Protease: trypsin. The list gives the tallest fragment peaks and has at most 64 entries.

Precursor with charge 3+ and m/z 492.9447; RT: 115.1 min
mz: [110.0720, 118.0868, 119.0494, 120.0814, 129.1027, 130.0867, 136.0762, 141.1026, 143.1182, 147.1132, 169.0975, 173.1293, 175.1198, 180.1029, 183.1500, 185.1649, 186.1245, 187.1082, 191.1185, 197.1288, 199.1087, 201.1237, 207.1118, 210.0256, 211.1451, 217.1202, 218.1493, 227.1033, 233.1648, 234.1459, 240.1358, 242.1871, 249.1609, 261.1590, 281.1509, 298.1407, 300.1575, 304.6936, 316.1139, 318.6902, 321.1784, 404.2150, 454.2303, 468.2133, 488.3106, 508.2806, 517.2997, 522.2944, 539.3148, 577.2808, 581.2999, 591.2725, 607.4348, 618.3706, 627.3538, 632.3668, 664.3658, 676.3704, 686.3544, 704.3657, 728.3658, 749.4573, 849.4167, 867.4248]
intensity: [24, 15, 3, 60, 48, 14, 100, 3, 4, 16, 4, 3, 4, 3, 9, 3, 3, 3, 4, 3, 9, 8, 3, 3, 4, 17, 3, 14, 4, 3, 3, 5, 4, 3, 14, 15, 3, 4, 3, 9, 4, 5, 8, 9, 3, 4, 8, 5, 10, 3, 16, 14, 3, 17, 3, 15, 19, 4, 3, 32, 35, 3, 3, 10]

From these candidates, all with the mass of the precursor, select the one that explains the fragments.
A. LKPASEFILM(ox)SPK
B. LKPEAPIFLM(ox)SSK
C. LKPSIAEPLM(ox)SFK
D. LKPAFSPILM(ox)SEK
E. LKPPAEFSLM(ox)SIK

The answer is B.

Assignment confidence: 0.99
Fragment matches: 147.1132: y1; 234.1459: y2; 321.1784: y3; 468.2133: y4; 581.2999: y5; 728.3658: y6; 242.1871: b2; 539.3148: b5; 318.6902: b6^2; 749.4573: b7; 129.1027: y1-H2O; 130.0867: y1-NH3; 217.1202: y2-NH3; 404.2150: y4-CH4SO; 517.2997: y5-CH4SO; 664.3658: y6-CH4SO; 522.2944: b5-NH3; 261.1590: b5-H2O^2; 298.1407: int(PEA); 508.2806: int(PEAPI); 120.0814: immonium F